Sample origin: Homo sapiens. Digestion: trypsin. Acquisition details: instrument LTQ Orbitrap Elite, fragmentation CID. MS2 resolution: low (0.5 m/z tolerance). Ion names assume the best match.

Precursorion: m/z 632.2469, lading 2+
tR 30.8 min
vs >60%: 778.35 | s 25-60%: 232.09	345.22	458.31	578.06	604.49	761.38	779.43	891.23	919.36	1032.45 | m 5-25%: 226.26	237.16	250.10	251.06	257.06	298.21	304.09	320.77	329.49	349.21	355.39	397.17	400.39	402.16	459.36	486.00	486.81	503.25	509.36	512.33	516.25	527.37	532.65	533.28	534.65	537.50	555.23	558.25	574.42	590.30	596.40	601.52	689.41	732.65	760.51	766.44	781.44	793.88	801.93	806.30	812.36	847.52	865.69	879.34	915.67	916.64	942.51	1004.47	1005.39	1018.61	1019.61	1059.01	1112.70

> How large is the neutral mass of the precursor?
1262.479 Da, where the mass equals 2 times (m/z − 1.00728).

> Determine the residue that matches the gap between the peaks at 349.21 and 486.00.
A residue mass of 137.06, that of histidine (H), matches the observed gap of 136.79.

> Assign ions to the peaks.
232.09	y2 +GR
345.22	y3 +L
458.31	y4 +L
778.35	y6 +C(cam)C(cam)
915.67	y7 +H
349.21	b2 +(fo)-C(cam)C(cam)
486.00	b3 +H
806.30	b5 +C(cam)C(cam)
919.36	b6 +L
1032.45	b7 +L
760.51	y6-H2O
1004.47	a7
459.36	y4+i
779.43	y6+i

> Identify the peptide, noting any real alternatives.
(fo)-C(cam)C(cam)HC(cam)C(cam)LLGR [high, 90%]